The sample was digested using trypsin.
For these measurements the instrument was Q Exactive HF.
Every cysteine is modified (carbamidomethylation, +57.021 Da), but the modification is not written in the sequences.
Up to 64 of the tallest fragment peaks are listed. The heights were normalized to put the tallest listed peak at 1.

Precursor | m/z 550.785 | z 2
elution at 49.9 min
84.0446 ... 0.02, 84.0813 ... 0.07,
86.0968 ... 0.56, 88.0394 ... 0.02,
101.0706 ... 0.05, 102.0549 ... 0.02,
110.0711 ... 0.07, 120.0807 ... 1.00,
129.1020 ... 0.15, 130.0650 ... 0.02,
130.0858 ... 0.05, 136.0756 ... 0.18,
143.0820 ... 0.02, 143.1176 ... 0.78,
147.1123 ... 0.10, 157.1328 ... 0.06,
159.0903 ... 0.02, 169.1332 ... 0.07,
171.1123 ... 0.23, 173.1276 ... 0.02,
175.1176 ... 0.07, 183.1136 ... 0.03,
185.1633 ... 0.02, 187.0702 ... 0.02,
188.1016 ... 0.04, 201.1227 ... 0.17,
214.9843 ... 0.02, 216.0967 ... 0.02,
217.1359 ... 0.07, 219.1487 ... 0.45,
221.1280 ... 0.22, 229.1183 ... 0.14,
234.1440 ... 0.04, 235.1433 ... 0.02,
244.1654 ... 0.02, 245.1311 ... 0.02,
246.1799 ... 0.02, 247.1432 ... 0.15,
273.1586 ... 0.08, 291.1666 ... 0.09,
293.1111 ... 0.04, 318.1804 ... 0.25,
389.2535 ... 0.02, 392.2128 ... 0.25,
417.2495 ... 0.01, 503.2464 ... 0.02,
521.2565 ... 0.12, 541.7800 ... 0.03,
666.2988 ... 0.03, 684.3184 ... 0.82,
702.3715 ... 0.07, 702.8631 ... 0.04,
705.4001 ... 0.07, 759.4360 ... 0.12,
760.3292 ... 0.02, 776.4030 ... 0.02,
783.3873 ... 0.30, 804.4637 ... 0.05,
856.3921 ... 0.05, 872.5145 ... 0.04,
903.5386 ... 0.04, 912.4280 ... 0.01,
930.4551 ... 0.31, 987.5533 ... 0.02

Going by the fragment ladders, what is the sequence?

Precursor m/z 550.785, charge 2+, neutral mass 1099.555 Da.

The y-ion series, read from the C-terminus, with a start of 19.018 (water plus a proton):
y1 147.1123: +128.0945 = K
y2 234.1440: +87.0317 = S
y3 291.1666: +57.0226 = G
y4 392.2128: +101.0462 = T
y5 521.2565: +129.0437 = E
y6 684.3184: +163.0619 = Y
y7 783.3873: +99.0689 = V
y8 930.4551: +147.0678 = F
MH+ exceeds the last y ion by 170.11, corresponding to a mass that would fit A + V, or G + L/I

Beginning at a proton (1.007), read the b ions from the N-terminus:
b2 171.1123: +170.1050 = a mass that would fit A + V, or G + L/I
b3 318.1804: +147.0681 = F
b4 417.2495: +99.0691 = V

Putting the steps together: [170.1050 Da]FVYETGSK. This is not a full sequence.

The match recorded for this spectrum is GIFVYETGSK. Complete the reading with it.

The gap of 170.1050 is GI, calculated 170.106.
Calculated mass 1099.555 Da; observed 1099.555 Da.

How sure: very high
What each peak is:
Imm-F	120.0807
y6	684.3184
a2	143.1176
Imm-L/I	86.0968
FV-CO internal	219.1487
y8	930.4551
y7	783.3873
b3	318.1804
y4	392.2128
b2	171.1123
Imm-Y	136.0756
FV internal	247.1432
y1-H2O	129.1020
y5	521.2565
y1	147.1123
y3	291.1666
y3-H2O	273.1586
Imm-K-NH3	84.0813
y1-NH3	130.0858
YE internal	293.1111
y2	234.1440
precursor-H2O²⁺	541.7800
Imm-E-H2O	84.0446
Imm-E	102.0549
y5-H2O	503.2464
a4	389.2535
b4	417.2495